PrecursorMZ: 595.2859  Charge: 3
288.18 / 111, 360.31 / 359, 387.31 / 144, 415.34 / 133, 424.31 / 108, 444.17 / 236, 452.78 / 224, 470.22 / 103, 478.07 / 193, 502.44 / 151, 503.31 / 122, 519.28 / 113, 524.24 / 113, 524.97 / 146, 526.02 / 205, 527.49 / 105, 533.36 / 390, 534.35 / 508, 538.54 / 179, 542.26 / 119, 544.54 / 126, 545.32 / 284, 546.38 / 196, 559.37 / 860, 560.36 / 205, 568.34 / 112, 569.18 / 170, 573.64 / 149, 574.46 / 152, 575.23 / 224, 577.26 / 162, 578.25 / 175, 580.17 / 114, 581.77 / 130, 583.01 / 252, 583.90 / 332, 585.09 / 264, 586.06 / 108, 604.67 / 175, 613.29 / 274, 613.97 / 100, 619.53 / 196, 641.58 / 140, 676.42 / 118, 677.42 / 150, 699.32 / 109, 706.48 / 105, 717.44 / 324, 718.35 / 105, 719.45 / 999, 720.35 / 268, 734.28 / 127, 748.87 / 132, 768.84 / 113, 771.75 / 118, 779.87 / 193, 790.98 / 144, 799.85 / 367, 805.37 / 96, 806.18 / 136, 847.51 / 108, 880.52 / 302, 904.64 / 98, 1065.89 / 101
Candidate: GEMK(+57.02)ITYGQC(+57.02)GDVLR
Match confidence: 65%
Alternative assignments: (+57.02)-GEMKITYGQC(+57.02)GDVLR [15%]; GEM(+57.02)KITYGQC(+57.02)GDVLR [5%]
Positional isomers that this scan does not fully resolve.
Observed mass: 1782.836 Da
Peak labels (top candidate): y6 (719.45); y5 (559.37); y9(2+) (534.35); b9(2+) (533.36); y13(2+) (799.85); y6(2+) (360.31); b6 (717.44); b7 (880.52); b10(2+) (613.29); y6+i (720.35); y8(2+) (452.78); y5+i (560.36); y4 (502.44); y3 (387.31); y11(2+) (641.58); b13(2+) (748.87); y12(2+) (734.28); y2 (288.18); b12(2+) or b6-H2O (699.32); y7(2+) (424.31); y7 (847.51); b6+i (718.35); y8 (904.64); b14(2+) (805.37)

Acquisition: Sample source (organism): Mus musculus. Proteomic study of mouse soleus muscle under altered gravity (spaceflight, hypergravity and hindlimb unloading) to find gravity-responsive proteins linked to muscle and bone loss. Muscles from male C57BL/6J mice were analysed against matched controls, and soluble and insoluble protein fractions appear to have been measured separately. Proteolytic enzyme: trypsin. Acquired on LTQ Orbitrap Elite with CID. MS2 resolution: low (0.5 m/z tolerance).